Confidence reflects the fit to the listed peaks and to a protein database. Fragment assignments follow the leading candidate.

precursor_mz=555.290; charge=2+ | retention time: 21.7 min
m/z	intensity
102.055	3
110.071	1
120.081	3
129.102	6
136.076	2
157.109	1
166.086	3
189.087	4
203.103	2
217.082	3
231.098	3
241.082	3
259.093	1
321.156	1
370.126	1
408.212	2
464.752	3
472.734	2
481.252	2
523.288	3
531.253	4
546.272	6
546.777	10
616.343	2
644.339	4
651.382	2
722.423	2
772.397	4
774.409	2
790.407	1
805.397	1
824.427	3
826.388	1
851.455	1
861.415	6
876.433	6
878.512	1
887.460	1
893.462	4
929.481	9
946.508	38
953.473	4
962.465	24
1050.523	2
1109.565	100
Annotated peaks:
m/z 824.427: y7
m/z 953.473: y8
m/z 531.253: b5
m/z 644.339: b6
m/z 772.397: b7
m/z 464.752: b8++
m/z 321.156: y2-NH3
m/z 616.343: a6
m/z 546.777: parent-NH3++
m/z 1109.565: parent
m/z 102.055: imm. E
m/z 136.076: imm. Y
Possible sequences:
- RESGTIQRY - 90%
Modifications: none
Formula: C46H76N16O16
Source protein: WD repeat-containing protein 35 (WDR35, Q9P2L0)
Location: 521-529

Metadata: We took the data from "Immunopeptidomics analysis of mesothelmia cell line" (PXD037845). The sample material stems from Homo sapiens. Enzyme field: none; sample not digested. Source instrument: Orbitrap Fusion.